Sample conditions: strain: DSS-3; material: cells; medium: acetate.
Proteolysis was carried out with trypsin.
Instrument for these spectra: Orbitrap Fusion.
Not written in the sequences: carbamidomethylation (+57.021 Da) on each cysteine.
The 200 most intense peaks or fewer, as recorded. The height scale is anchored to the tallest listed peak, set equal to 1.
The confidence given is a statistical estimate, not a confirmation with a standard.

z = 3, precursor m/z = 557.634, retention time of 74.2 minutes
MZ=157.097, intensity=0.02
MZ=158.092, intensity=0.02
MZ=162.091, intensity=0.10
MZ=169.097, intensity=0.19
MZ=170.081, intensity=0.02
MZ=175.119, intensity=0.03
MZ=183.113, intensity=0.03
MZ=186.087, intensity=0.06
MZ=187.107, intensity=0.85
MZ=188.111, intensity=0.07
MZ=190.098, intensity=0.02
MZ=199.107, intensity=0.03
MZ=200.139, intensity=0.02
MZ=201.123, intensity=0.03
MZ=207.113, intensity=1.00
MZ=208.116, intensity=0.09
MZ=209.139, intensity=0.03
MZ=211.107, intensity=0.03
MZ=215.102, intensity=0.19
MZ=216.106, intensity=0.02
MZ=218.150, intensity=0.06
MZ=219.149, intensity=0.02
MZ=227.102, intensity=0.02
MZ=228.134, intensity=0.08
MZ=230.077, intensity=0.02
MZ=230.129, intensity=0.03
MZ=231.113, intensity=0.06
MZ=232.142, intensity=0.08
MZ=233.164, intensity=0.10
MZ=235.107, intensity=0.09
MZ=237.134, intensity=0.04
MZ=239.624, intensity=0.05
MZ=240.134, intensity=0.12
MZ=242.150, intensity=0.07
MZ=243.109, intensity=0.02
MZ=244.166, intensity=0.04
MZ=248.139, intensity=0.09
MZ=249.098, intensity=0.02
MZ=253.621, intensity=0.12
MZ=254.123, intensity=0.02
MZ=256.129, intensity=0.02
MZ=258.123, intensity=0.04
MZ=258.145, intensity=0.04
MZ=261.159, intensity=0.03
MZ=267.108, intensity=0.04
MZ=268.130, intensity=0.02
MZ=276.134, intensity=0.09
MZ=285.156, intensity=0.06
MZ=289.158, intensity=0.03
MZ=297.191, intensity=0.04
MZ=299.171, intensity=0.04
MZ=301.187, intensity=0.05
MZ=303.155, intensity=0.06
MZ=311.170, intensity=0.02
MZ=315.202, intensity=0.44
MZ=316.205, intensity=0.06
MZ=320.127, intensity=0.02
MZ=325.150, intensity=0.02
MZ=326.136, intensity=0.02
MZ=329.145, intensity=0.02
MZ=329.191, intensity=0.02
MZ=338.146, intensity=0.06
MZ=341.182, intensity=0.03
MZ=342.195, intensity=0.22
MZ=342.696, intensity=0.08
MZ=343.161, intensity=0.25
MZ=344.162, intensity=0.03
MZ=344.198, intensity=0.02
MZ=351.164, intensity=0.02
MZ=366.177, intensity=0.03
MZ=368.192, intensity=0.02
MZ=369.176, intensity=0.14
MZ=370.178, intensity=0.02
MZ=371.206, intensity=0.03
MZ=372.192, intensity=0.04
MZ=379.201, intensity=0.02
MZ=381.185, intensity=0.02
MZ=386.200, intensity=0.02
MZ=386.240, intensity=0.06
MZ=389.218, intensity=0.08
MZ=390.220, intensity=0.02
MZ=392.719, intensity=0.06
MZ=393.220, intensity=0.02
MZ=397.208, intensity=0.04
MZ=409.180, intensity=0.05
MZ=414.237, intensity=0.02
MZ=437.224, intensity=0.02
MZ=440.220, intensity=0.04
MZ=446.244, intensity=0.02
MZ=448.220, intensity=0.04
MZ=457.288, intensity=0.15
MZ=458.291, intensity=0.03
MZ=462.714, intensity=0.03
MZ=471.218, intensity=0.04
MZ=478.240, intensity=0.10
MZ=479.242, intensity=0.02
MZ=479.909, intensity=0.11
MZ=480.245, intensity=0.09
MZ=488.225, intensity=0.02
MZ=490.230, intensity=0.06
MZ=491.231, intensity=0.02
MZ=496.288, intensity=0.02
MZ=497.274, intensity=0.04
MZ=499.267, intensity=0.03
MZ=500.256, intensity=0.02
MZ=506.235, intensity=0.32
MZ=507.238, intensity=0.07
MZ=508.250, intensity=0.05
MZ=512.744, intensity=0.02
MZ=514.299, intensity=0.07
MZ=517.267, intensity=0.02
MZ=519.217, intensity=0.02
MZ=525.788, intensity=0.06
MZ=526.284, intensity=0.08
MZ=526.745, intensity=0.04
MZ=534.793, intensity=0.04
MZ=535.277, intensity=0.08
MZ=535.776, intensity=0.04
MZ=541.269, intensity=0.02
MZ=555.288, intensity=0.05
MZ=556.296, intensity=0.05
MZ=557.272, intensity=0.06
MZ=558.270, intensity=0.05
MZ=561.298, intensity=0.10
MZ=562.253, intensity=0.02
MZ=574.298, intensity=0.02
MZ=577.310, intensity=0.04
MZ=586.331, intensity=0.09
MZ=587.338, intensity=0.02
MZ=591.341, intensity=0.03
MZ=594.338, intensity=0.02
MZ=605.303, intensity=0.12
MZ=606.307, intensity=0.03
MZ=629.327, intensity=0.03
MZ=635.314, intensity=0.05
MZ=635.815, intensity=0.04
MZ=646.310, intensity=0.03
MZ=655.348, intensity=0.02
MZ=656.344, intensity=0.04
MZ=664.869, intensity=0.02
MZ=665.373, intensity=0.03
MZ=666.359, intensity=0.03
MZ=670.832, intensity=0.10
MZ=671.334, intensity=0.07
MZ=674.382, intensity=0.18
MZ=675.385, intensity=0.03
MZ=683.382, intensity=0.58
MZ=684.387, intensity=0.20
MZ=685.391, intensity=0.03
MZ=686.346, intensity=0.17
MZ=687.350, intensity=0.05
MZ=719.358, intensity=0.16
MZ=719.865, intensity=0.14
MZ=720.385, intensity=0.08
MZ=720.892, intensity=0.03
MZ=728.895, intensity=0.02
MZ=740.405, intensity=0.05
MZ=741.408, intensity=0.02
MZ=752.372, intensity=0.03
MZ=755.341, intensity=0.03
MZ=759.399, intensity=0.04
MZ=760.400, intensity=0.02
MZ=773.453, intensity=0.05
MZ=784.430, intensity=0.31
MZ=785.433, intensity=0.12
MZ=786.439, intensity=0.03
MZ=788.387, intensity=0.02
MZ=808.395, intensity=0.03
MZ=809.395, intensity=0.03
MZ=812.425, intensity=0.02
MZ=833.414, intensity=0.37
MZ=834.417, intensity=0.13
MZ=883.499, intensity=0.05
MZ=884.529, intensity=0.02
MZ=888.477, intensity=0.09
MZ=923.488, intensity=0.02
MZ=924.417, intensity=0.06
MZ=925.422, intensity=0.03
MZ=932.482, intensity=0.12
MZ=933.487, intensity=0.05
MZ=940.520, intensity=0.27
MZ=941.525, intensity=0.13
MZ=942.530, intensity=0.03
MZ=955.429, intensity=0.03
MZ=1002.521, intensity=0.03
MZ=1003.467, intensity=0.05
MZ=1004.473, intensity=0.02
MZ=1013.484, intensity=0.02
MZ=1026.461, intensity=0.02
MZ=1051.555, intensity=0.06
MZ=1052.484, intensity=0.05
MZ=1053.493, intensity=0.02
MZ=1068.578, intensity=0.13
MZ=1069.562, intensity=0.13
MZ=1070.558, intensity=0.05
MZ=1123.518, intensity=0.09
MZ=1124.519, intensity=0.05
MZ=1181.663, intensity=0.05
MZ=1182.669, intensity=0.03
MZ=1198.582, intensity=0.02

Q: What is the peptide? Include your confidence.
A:
1) DVQFIQGVTPEGRPK (secure, 99%)

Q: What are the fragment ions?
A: a2 = 187.107 | y6 = 683.382 | y7 = 784.430 | y9 = 940.520 | b3 = 343.161 | y6^2 = 342.195 | y6 13C = 684.387 | b2 = 215.102 | y4 = 457.288 | y9 13C = 941.525 | y10 = 1068.578 | y7 13C = 785.433 | int GVT-18 = 240.134 | y5 = 586.331 | int QFI = 389.218 | y13-17^2 = 720.385 | y10-17^2 = 526.284 | y6^2 13C = 342.696 | a2 13C = 188.111 | y7^2 = 392.719 | y10-18^2 = 525.788 | b4 = 490.230 | y10-17 = 1051.555 | y5-17^2 = 285.156 | y8 = 883.499 | y11 = 1181.663 | y10^2 = 534.793 | int GVT = 258.145 | int IQG = 299.171 | y2 = 244.166 | y4 13C = 458.291 | y6-18 = 665.373 | y11 13C = 1182.669 | y6 13C2 = 685.391 | y13-17^2 13C = 720.892 | y9 13C2 = 942.530 | y6-17 = 666.359 | y11^2 = 591.341 | y7 13C2 = 786.439 | b3 13C = 344.162 | y12^2 = 664.869 | b7 = 788.387 | y5 13C = 587.338 | y7^2 13C = 393.220 | b4 13C = 491.231 | b3-18 = 325.150 | a7 = 760.400 | b2 13C = 216.106 | y9-17 = 923.488 | y13^2 = 728.895 | int QFI 13C = 390.220 | b3-17 = 326.136 | int QGVT = 386.200
Further peaks fit a co-eluting peptide: SFPAAEHVFGDQAPAK, charge 3, m/z 557.94; its peaks: y2 = 218.150 | b2 = 235.107 | y3 = 315.202 | y4 = 386.240 | y5 = 514.299 | y6 = 629.327 | y7 = 686.346 | y8 = 833.414 | y9 = 932.482 | y11 = 1198.582